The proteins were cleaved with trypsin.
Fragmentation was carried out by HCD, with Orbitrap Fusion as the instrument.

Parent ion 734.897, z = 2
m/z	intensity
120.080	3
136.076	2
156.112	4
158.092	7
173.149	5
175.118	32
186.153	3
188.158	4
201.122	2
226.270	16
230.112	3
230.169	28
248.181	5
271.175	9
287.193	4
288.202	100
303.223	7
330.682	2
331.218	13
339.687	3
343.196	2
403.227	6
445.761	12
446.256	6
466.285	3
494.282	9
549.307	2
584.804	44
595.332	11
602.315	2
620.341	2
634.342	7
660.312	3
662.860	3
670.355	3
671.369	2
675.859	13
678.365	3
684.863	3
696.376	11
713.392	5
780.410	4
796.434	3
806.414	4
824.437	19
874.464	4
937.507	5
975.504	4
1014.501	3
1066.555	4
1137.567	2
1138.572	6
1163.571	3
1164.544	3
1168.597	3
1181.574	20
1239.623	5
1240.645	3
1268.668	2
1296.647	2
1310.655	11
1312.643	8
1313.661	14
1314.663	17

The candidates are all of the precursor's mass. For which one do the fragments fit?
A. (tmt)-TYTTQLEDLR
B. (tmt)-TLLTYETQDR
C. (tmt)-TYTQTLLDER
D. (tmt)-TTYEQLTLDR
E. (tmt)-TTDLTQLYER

(A)
The matched b and y ions number 14 for A, 3 for B, 9 for C, 7 for D and 3 for E.

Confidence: 0.99
Ions assigned: {"136.076": "imm(Y)", "158.092": "y1-NH3", "175.118": "y1", "230.112": "internal TQ", "230.169": "tag ion", "271.175": "y2-NH3", "288.202": "y2", "303.223": "a1", "331.218": "b1", "343.196": "internal TQL", "403.227": "y3", "466.285": "a2", "494.282": "b2", "595.332": "b3", "678.365": "b4-H2O", "696.376": "b4", "796.434": "a5", "806.414": "b5-H2O", "824.437": "b5", "874.464": "y7", "937.507": "b6", "975.504": "y8", "1066.555": "b7", "1138.572": "y9", "1163.571": "b8-H2O", "1164.544": "b8-NH3", "1181.574": "b8"}